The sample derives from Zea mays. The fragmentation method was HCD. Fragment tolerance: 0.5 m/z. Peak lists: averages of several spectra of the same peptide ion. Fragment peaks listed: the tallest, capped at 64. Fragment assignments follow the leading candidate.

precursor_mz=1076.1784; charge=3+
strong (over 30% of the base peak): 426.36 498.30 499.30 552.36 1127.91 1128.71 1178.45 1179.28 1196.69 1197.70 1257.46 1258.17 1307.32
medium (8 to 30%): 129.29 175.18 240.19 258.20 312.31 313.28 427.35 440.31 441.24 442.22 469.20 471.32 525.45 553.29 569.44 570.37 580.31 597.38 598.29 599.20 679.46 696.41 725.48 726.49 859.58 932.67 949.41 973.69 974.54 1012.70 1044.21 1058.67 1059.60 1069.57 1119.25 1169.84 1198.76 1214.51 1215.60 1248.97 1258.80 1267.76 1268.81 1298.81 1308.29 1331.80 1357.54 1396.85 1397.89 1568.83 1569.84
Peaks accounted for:
y23^2+ 1127.91
y12 1196.69
b5-18 498.30
y26^2+ 1257.46
y4 426.36
y24^2+ 1178.45
y12^2+ 599.20
b6-17 598.29
y1 175.18
b2-18 240.19
b6-18 597.38
y13 1267.76
y13 isotope 1268.81
y7 725.48
y10 1012.70
y14 1396.85
y4 isotope 427.35
b10 973.69
b4-18 441.24
y5 525.45
y16 1568.83
b7-18 or y21^3+ 696.41
y2 312.31
b2 258.20
Best match: EQSNGVVSATPASSQSQGDEAPSSSLSLVGGHR
Est. probability: 90%
Modified residues: none
Formula: C130H212N42O54
Calculated mass: 3225.5134 Da
Cleavages seen: 14 of 32
Stretches of unproven order: E1-Q2, S3-V7, S8-A9, P11-Q17, G18-D19, P22-S23, S24-L26, S27-L28